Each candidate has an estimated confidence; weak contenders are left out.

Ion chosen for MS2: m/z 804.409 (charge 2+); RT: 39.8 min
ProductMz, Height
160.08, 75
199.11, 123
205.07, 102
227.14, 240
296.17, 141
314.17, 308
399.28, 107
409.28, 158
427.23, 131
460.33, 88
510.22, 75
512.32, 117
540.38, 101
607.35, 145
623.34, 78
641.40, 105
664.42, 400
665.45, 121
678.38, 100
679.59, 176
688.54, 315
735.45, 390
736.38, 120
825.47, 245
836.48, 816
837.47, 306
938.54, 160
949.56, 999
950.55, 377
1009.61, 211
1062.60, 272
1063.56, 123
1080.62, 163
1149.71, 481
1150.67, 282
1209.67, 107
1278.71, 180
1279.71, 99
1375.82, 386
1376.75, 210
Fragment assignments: 460.33 [y4]; 607.35 [y5]; 664.42 [y6]; 735.45 [y7]; 836.48 [y8]; 949.56 [y9]; 1062.60 [y10]; 1149.71 [y11]; 1278.71 [y12]; 1375.82 [y13]; 688.54 [y13(2+)]; 679.59 [y13-18(2+)]; 641.40 [b6-18]; 205.07 [a2]; 665.45 [y6 M+1]; 736.38 [y7 M+1]; 837.47 [y8 M+1]; 950.55 [y9 M+1]; 1063.56 [y10 M+1]; 1150.67 [y11 M+1]; 1279.71 [y12 M+1]; 1376.75 [y13 M+1]
Interpretation: MTPESILTAGFGVER
Confidence: 99%
Competing matches: none in contention
Elemental formula: C70H114N18O23S
Calculated monoisotopic mass: 1606.8025 Da
Share of listed intensity explained: 71%
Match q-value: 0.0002
Order not shown by the fragments: M1-T2, G12-R15

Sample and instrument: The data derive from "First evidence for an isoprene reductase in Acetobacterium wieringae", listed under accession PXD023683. Conditions of this sample: organism: enrichment culture (Acetobacterium wieringae and Comamonas sp.); material: cells; medium: H2/bicarbonate minimal medium; treatment: isoprene; time: 10 days. Digest: trypsin. Peptides were fragmented with HCD and the spectra were recorded on Orbitrap Fusion Lumos. Expect fragment mass errors of up to 0.5 m/z.